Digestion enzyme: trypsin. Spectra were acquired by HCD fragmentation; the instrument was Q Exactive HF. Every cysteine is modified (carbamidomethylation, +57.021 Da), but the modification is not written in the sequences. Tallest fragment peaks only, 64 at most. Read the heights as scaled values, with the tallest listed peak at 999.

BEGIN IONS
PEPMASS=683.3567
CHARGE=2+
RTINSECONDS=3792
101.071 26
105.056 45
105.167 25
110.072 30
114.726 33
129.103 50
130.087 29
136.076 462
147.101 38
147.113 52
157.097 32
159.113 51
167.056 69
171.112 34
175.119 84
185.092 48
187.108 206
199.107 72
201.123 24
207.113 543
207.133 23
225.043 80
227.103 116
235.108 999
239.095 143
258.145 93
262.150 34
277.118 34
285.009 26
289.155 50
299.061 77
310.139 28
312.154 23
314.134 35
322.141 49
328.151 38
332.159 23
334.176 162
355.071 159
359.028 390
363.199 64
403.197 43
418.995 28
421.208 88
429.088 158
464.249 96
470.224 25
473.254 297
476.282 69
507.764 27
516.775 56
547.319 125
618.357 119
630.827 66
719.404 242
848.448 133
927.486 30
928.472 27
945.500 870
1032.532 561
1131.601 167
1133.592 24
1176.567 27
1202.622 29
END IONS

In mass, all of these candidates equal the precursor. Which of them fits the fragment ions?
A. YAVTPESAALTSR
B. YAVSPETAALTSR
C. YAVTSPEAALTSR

B = YAVSPETAALTSR. Tally of matched b and y ions: 12 for A, 15 for B and 12 for C.

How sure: 99%
Fragment ions: 136.076 immonium Y | 157.097 int SP-CO | 159.113 int VS-CO | 171.112 int AV | 175.119 y1 | 185.092 int SP | 187.108 int VS | 199.107 int PE-CO | 207.113 a2 | 227.103 int PE | 235.108 b2 | 258.145 int AVS | 262.150 y2 | 310.139 int PET-H2O | 314.134 int SPE | 328.151 int PET | 334.176 b3 | 363.199 y3 | 403.197 b4-H2O | 421.208 b4 | 464.249 y9-H2O++ | 470.224 int PETAA | 473.254 y9++ | 476.282 y4 | 507.764 y10-H2O++ | 547.319 y5 | 618.357 y6 | 719.404 y7 | 848.448 y8 | 927.486 y9-H2O | 928.472 y9-NH3 | 945.500 y9 | 1032.532 y10 | 1131.601 y11